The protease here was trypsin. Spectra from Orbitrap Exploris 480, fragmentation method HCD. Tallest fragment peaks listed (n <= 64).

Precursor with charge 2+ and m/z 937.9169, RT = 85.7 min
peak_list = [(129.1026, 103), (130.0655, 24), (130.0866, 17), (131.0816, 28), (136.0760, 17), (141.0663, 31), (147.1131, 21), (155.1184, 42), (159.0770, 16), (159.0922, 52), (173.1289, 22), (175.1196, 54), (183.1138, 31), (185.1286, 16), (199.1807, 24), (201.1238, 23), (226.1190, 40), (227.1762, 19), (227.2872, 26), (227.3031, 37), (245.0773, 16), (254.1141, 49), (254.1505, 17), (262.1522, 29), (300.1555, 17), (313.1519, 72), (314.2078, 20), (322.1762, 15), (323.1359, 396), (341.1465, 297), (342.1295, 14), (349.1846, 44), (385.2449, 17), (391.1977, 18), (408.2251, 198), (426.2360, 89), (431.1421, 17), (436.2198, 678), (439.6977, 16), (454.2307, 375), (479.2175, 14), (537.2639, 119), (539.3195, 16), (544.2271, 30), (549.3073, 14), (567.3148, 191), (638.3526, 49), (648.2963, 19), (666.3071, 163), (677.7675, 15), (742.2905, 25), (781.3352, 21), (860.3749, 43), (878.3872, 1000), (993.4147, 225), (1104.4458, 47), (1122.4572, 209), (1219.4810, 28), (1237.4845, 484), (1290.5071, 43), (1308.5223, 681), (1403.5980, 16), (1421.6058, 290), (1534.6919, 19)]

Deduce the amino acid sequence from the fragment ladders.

Charge 2+ and m/z 937.9169 put the neutral mass of the precursor at 1873.819 Da.

Take water plus a proton (19.018) as the start and read the y series from the C-terminus:
y1 175.1196: +156.1018 = R
y2 262.1522: +87.0326 = S
y3 349.1846: +87.0324 = S
y4 436.2198: +87.0352 = S
y5 537.2639: +101.0441 = T
y6 666.3071: +129.0432 = E
y7 781.3352: +115.0281 = D
y8 878.3872: +97.0520 = P
y9 993.4147: +115.0275 = D
y10 1122.4572: +129.0425 = E
y11 1237.4845: +115.0273 = D
y12 1308.5223: +71.0378 = A
y13 1421.6058: +113.0835 = L/I
y14 1534.6919: +113.0861 = L/I
What remains between the final y ion and the whole peptide (MH+)? 340.13 = a gap, left open

b ions read from the N-terminal end; the starting point is a proton (1.007):
b 254.1141: +253.1068 = a gap, left open
b 341.1465: +87.0324 = S
b 454.2307: +113.0842 = L/I
b 567.3148: +113.0841 = L/I
b 638.3526: +71.0378 = A

Sequence with mass gaps: [gap 253.1068]SLLADEDPDETSSSR. L = Leu or Ile.

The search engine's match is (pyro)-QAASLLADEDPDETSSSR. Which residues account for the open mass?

253.1068 Da is (pyro)-QAA, whose residues add up to 253.106.
Whole peptide: calculated 1873.818 Da, measured 1873.819.

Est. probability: 99%
Peak identities:
175.1196: y1
262.1522: y2
349.1846: y3
436.2198: y4
537.2639: y5
666.3071: y6
781.3352: y7
878.3872: y8
993.4147: y9
1122.4572: y10
1237.4845: y11
1308.5223: y12
1421.6058: y13
1534.6919: y14
254.1141: b3
341.1465: b4
454.2307: b5
567.3148: b6
638.3526: b7
648.2963: y6-H2O
860.3749: y8-H2O
1104.4458: y10-H2O
1219.4810: y11-H2O
1290.5071: y12-H2O
1403.5980: y13-H2O
323.1359: b4-H2O
549.3073: b6-H2O
226.1190: a3
313.1519: a4
426.2360: a5
539.3195: a6
131.0816: internal AS-CO
141.0663: internal AS-H2O
159.0770: internal AS
173.1289: internal SL-CO
183.1138: internal SL-H2O
185.1286: internal LA
199.1807: internal LL-CO
201.1238: internal SL
227.1762: internal LL
245.0773: internal DE
300.1555: internal LAD
314.2078: internal SLL
342.1295: internal EDP
385.2449: internal ASLL
431.1421: internal ADED